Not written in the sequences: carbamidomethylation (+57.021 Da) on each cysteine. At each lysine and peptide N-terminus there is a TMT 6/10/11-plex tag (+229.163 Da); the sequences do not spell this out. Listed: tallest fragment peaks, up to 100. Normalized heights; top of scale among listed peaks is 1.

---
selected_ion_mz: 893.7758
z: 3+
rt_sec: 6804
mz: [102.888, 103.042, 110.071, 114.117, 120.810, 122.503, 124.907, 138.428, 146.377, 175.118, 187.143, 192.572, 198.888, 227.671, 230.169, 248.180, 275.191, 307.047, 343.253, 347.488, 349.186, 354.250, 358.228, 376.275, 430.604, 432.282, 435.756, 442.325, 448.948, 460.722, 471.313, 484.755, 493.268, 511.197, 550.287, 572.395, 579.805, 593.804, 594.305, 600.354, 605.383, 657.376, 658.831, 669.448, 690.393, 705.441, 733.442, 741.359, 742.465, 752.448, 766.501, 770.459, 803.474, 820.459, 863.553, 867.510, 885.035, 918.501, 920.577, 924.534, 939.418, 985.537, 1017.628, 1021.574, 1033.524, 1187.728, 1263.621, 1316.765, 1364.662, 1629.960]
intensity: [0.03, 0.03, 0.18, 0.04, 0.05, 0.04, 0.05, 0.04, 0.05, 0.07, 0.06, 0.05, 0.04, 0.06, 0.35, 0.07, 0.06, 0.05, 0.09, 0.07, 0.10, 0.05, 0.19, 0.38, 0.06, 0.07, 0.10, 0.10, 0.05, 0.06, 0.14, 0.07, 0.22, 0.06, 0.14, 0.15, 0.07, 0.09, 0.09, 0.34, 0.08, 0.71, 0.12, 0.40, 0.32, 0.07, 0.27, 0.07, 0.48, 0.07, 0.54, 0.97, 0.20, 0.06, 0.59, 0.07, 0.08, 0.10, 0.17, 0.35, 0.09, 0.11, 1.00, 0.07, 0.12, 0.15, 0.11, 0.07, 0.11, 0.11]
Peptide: LVYQHDNSETTEDDIPFVATR
P(correct): 0.99
Modifications: only the fixed ones | Elemental formula: C114[13C]4H180N29[15N]O41 | Matched intensity: 25% | Source protein: Laminin G domain-containing protein (CSPG4, A0ABI7YH04) | Protein's organism: Felis catus | Order not shown by the fragments: T11-E12, P16-T20
Peak assignments:
- imm H, 110.071
- y(1), 175.118
- intact tag, 230.169
- b(1), 343.253
- b(5)^2, 435.756
- b(2), 442.325
- b(6)-17^2, 484.755
- b(6)^2, 493.268
- b(7)^2, 550.287
- b(8)^2, 593.804
- b(8)^2 M+1, 594.305
- b(3), 605.383
- y(6), 690.393
- b(4), 733.442
- y(7), 803.474
- y(8), 918.501
- b(6), 985.537
- y(9), 1033.524
- y(11), 1263.621
- y(12), 1364.662

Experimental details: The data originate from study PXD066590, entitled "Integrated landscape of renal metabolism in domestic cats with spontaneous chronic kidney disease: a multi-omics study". Species of origin: Felis catus. Sample conditions: material: kidney cortex. Digested with trypsin. Instrument = Orbitrap Fusion Lumos.